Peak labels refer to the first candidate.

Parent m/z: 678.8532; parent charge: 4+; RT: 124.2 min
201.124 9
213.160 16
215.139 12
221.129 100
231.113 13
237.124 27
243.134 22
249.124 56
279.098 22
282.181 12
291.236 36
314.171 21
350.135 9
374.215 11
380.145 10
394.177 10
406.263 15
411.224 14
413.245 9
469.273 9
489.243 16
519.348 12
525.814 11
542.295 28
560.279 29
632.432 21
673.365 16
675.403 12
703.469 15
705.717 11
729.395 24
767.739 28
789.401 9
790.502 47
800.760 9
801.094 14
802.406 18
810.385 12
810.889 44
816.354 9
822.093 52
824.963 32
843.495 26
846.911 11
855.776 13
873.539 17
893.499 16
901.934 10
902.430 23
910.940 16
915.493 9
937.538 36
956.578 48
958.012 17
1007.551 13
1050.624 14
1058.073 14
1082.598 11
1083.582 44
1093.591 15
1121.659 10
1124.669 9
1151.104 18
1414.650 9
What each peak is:
291.236	y2
406.263	y3
519.348	y4
632.432	y5
703.469	y6
790.502	y7
937.538	y8
469.273	y8++
1050.624	y9
525.814	y9++
1121.659	y10
824.963	y15++
893.499	y16++
958.012	y17++
1007.551	y18++
1058.073	y19++
705.717	y19+++
1093.591	y20++
729.395	y20+++
1151.104	y21++
767.739	y21+++
822.093	y22+++
855.776	y23+++
249.124	b2
873.539	y8-CH4SO
231.113	b2-H2O
394.177	b3-H2O
221.129	a2
201.124	int(TV)
215.139	int(LT)
243.134	int(EL)
279.098	int(YD)
350.135	int(YDA)
380.145	int(TYD)
Best candidate: FTYDATVEHPSELTALM[+15.9949]SALIDK[+8.0142]K[+8.0142]
Est. probability: 0.99
Modifications: oxidation on M17, a heavy SILAC label on K23 and a heavy SILAC label on K24
Measured neutral mass: 2711.384 Da
Order not shown by the fragments: P10-T14

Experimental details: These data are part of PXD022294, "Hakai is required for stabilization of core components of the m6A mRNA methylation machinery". Sample from Drosophila melanogaster. The sample: strain: S2R+; material: cells; silac mix: Hakai knockdown (heavy) vs lacZ control knockdown (light), forward. enzyme=trypsin. Acquisition: HCD on Q Exactive Plus.